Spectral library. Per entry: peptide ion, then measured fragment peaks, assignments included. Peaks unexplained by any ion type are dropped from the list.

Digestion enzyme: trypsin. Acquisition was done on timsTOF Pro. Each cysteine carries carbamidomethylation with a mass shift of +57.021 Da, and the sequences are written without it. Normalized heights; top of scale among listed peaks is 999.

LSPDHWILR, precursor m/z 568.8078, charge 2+
mz 288.2001 abund 53 = y2+
mz 362.7142 abund 289 = y5++
mz 401.2822 abund 217 = y3+
mz 425.2194 abund 179 = b7++
mz 468.7518 abund 435 = y7++
mz 503.7587 abund 107 = y8-NH3++
mz 512.2659 abund 296 = y8++
mz 550.2595 abund 61 = b5+
mz 552.2520 abund 58 = DHWI internal
mz 587.3609 abund 995 = y4+
mz 724.4148 abund 999 = y5+
mz 736.3365 abund 174 = b6+
mz 839.4426 abund 604 = y6+
mz 919.4690 abund 102 = y7-NH3+
mz 936.4937 abund 846 = y7+
Reliability: 99%

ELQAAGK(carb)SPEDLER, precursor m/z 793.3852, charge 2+
mz 287.1341 abund 105 = y2-NH3+
mz 353.1796 abund 363 = b3-H2O+
mz 371.1880 abund 251 = b3+
mz 417.2429 abund 253 = y3+
mz 424.2152 abund 337 = b4-H2O+
mz 442.2274 abund 120 = b4+
mz 495.2481 abund 108 = b5-H2O+
mz 513.2590 abund 259 = b5+
mz 532.2662 abund 159 = y4+
mz 552.2668 abund 197 = b6-H2O+
mz 741.3868 abund 122 = b7+
mz 758.3596 abund 549 = y6+
mz 784.8668 abund 137 = prec-NH3++
mz 811.3819 abund 169 = b8-NH3+
mz 845.3893 abund 999 = y7+
mz 999.4503 abund 103 = y8-NH3+
mz 1016.4937 abund 134 = y8+
mz 1056.4702 abund 138 = y9-NH3+
mz 1073.5129 abund 195 = y9+
mz 1144.5449 abund 411 = y10+
mz 1198.5642 abund 122 = y11-NH3+
mz 1215.5781 abund 166 = y11+
Reliability: 90%

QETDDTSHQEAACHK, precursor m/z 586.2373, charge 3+
mz 444.1947 abund 355 = y3+
mz 457.6770 abund 254 = b8++
mz 490.7203 abund 273 = y8++
mz 512.6964 abund 251 = b9-H2O++
mz 534.2317 abund 247 = y9++
mz 571.1885 abund 221 = b5-H2O+
mz 577.2087 abund 279 = b10-H2O++
mz 580.2313 abund 995 = prec-H2O+++
mz 613.2344 abund 290 = b11-NH3++
mz 642.2675 abund 754 = y11++
mz 642.7695 abund 999 = y11++ 13C
mz 699.7816 abund 719 = y12++
mz 715.3151 abund 481 = y6+
mz 759.2814 abund 282 = b7-H2O+
mz 843.3693 abund 680 = y7+
Reliability: 99%